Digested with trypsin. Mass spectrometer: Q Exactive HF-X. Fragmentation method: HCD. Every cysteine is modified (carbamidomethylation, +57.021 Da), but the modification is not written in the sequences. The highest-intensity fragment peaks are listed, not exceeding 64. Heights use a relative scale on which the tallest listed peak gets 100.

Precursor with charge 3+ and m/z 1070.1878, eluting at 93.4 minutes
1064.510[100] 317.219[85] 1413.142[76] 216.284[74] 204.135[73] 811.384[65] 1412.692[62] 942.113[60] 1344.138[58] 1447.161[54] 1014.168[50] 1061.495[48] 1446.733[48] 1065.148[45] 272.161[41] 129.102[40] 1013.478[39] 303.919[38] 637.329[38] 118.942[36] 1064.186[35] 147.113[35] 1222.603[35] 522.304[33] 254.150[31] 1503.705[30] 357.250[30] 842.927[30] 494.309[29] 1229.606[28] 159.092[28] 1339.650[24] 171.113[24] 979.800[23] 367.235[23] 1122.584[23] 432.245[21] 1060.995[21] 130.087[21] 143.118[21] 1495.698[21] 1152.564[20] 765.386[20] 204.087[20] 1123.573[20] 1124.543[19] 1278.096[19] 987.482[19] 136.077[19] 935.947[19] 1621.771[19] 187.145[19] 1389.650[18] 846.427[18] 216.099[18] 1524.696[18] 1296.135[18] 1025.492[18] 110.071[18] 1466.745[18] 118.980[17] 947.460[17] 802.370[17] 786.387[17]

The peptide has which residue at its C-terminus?
Lysine, symbol K.

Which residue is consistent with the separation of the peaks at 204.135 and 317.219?
The spacing of 113.084 matches leucine or isoleucine (L/I), whose residue mass is 113.084.

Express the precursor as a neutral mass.
Taking the proton mass 1.00728 off the m/z and then multiplying by 3 gives 3207.542 Da.

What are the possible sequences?
- AVTLHDQGTTQWADLSSQFYLREEDIGK (0.99)

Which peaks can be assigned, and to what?
| m/z | ion |
|---|---|
| 147.113 | y1 |
| 204.135 | y2 |
| 317.219 | y3 |
| 432.245 | y4 |
| 846.427 | y7 |
| 1122.584 | y9 |
| 786.387 | y13^2 |
| 842.927 | y14^2 |
| 935.947 | y16^2 |
| 1222.603 | y21^2 |
| 1344.138 | y23^2 |
| 979.800 | y25^3 |
| 171.113 | b2 |
| 272.161 | b3 |
| 522.304 | b5 |
| 637.329 | b6 |
| 765.386 | b7 |
| 1152.564 | b11 |
| 1524.696 | b14 |
| 129.102 | y1-H2O |
| 130.087 | y1-NH3 |
| 1466.745 | y12-H2O |
| 1278.096 | y22-NH3^2 |
| 254.150 | b3-H2O |
| 367.235 | b4-H2O |
| 143.118 | a2 |
| 494.309 | a5 |
| 1064.186 | p-H2O^3 |
| 1064.510 | p-NH3^3 |
| 216.099 | int SQ |
| 110.071 | imm. H |
| 136.077 | imm. Y |
| 159.092 | imm. W |